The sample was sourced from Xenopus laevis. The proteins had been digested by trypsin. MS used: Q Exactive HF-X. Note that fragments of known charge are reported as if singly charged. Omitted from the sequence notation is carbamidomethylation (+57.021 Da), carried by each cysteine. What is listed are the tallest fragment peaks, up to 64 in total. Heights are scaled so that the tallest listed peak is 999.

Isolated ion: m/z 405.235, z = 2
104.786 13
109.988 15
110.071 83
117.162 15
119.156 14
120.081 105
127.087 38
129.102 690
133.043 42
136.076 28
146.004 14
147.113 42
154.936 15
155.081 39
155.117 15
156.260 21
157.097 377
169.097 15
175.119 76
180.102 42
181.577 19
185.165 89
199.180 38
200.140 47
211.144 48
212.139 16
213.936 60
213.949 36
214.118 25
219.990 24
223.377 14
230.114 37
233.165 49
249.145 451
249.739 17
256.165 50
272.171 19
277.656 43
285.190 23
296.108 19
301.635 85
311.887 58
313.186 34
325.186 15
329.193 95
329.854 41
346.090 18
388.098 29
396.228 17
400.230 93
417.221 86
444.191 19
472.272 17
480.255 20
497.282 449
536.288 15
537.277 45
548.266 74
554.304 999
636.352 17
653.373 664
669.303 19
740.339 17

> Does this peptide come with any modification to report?
No, none to report.

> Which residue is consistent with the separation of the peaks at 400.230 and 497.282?
Peak-to-peak difference 97.052; matches proline (P), residue mass 97.053.

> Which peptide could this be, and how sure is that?
GVVGPAGPR [99%]

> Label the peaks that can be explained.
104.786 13 ?
109.988 15 ?
110.071 83 ?
117.162 15 ?
119.156 14 ?
120.081 105 ?
127.087 38 internal GP-28
129.102 690 a2
133.043 42 ?
136.076 28 ?
146.004 14 ?
147.113 42 ?
154.936 15 ?
155.081 39 internal GP
155.117 15 ?
156.260 21 ?
157.097 377 b2
169.097 15 internal PA
175.119 76 y1
180.102 42 ?
181.577 19 ?
185.165 89 ?
199.180 38 ?
200.140 47 ?
211.144 48 ?
212.139 16 ?
213.936 60 ?
213.949 36 ?
214.118 25 ?
219.990 24 ?
223.377 14 ?
230.114 37 ?
233.165 49 ?
249.145 451 y5^2+
249.739 17 ?
256.165 50 b3
272.171 19 y2
277.656 43 y6^2+
285.190 23 a4
296.108 19 ?
301.635 85 ?
311.887 58 ?
313.186 34 b4
325.186 15 internal VGPA
329.193 95 y3
329.854 41 ?
346.090 18 ?
388.098 29 ?
396.228 17 precursor-18^2+
400.230 93 y4
417.221 86 ?
444.191 19 ?
472.272 17 ?
480.255 20 y5-17
497.282 449 y5
536.288 15 ?
537.277 45 y6-17
548.266 74 ?
554.304 999 y6
636.352 17 y7-17
653.373 664 y7
669.303 19 ?
740.339 17 ?

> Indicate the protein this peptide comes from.
Fibrillar collagen NC1 domain-containing protein (XELAEV_18032976mg, A0A974HDI8), residues 996 to 1004; the same sequence is also encoded elsewhere (other genes: 2).